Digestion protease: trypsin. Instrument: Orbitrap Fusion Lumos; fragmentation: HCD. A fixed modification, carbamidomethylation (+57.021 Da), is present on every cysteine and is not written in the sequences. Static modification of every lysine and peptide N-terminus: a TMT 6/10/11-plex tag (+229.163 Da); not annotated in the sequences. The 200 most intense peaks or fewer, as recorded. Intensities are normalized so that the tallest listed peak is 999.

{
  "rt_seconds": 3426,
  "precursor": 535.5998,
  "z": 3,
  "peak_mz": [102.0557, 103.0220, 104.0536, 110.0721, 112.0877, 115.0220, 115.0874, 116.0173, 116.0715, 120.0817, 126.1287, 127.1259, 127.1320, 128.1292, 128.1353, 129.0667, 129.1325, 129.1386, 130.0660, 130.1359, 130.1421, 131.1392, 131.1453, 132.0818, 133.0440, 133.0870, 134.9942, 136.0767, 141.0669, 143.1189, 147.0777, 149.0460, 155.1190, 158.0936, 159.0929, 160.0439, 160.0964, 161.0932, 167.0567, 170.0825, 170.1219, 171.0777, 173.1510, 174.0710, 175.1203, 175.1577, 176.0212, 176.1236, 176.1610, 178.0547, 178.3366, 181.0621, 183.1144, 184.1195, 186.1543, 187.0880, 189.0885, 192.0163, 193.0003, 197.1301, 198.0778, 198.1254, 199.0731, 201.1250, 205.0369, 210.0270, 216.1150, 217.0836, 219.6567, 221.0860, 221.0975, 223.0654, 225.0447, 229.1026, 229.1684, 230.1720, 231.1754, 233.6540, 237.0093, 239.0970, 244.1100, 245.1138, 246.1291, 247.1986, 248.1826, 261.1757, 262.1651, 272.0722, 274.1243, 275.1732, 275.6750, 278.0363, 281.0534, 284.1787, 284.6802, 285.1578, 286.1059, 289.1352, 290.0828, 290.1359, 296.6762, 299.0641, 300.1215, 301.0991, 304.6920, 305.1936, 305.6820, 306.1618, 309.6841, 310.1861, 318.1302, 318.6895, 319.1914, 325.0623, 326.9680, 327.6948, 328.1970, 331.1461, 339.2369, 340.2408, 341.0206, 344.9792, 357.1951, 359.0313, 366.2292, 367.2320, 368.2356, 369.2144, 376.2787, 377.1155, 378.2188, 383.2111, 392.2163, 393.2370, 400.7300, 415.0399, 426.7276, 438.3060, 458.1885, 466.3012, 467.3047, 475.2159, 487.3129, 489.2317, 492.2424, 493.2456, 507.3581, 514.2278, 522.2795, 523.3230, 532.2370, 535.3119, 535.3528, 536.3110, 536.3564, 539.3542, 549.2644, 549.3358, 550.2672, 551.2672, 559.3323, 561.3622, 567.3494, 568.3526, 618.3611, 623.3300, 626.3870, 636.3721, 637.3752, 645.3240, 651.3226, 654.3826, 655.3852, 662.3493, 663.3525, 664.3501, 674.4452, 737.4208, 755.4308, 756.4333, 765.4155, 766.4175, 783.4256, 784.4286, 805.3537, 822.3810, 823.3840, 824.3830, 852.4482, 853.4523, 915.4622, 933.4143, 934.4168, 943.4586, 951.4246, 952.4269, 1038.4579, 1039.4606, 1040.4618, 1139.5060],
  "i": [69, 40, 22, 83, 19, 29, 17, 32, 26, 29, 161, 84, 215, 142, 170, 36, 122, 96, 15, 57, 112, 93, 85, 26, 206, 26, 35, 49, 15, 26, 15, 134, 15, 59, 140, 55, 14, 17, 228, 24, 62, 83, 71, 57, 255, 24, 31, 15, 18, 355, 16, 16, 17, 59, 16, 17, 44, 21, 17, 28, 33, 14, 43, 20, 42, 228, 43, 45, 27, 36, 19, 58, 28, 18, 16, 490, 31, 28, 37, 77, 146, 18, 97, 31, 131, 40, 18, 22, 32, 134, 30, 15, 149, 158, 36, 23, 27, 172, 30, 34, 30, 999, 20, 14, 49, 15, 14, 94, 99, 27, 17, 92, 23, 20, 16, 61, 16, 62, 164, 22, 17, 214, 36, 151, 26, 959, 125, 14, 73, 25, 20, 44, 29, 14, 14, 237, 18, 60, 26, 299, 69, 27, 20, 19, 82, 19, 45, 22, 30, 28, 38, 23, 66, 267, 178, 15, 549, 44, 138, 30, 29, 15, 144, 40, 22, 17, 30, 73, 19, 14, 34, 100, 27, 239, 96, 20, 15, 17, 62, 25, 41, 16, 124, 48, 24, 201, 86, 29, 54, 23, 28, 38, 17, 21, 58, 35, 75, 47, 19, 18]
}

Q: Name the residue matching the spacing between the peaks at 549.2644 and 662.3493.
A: Here the gap is 113.0849, a match for leucine or isoleucine (L/I) with its residue mass of 113.0841.

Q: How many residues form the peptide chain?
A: The peptide is 11 residues long.

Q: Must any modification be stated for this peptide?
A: Nope.

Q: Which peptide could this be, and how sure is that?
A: HVTSECLGWMR (prob. 0.99)

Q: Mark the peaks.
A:
102.0557 → immonium E
104.0536 → immonium M
110.0721 → immonium H
112.0877 → immonium R-NH3
126.1287 → reporter
127.1259 → reporter
127.1320 → reporter
128.1292 → reporter
128.1353 → reporter
129.1325 → reporter
129.1386 → reporter
130.1359 → reporter
130.1421 → reporter
131.1392 → reporter
131.1453 → reporter
133.0440 → immonium C(cam)
158.0936 → y1-NH3
159.0929 → immonium W
160.0964 → immonium W iso1
161.0932 → internal TS-CO
171.0777 → internal TS-H2O
175.1203 → y1
176.1236 → y1 iso1
183.1144 → internal VT-H2O
184.1195 → b1++
189.0885 → internal TS
199.0731 → internal SE-H2O
201.1250 → internal VT
216.1150 → internal GW-CO
217.0836 → internal SE
230.1720 → tag ion
231.1754 → tag ion iso1
233.6540 → b2++
244.1100 → internal GW
245.1138 → internal GW iso1
246.1291 → internal CL-CO
272.0722 → internal EC-H2O
274.1243 → internal CL
275.1732 → b3-H2O++
275.6750 → b3-H2O++ iso1
284.1787 → b3++
284.6802 → b3++ iso1
289.1352 → y2-NH3
290.0828 → internal EC
290.1359 → internal WM-CO
306.1618 → y2
318.1302 → internal WM
318.6895 → b4-H2O++
319.1914 → b4-H2O++ iso1
327.6948 → b4++
328.1970 → b4++ iso1
331.1461 → internal CLG
339.2369 → a1
340.2408 → a1 iso1
357.1951 → internal LGW
367.2320 → b1
368.2356 → b1 iso1
377.1155 → internal SEC
383.2111 → b5-H2O++
392.2163 → b5++
438.3060 → a2
466.3012 → b2
467.3047 → b2 iso1
475.2159 → y3-NH3
492.2424 → y3
493.2456 → y3 iso1
532.2370 → y4-NH3
539.3542 → a3
549.2644 → y4
549.3358 → b3-H2O
550.2672 → y4 iso1
551.2672 → y4 iso2
567.3494 → b3
568.3526 → b3 iso1
626.3870 → a4
636.3721 → b4-H2O
637.3752 → b4-H2O iso1
645.3240 → y5-NH3
654.3826 → b4
655.3852 → b4 iso1
662.3493 → y5
663.3525 → y5 iso1
664.3501 → y5 iso2
755.4308 → a5
756.4333 → a5 iso1
765.4155 → b5-H2O
766.4175 → b5-H2O iso1
783.4256 → b5
784.4286 → b5 iso1
805.3537 → y6-NH3
822.3810 → y6
823.3840 → y6 iso1
824.3830 → y6 iso2
915.4622 → a6
933.4143 → y7-H2O
934.4168 → y7-H2O iso1
943.4586 → b6
951.4246 → y7
952.4269 → y7 iso1
1038.4579 → y8
1039.4606 → y8 iso1
1040.4618 → y8 iso2
1139.5060 → y9

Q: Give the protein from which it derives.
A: Desmoplakin (DSP, P15924, Homo sapiens), residues 186 to 196.

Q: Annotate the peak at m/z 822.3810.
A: m/z 822.3810 is labelled y6, which refers to the last 6 residues (CLGWMR), charge 1+.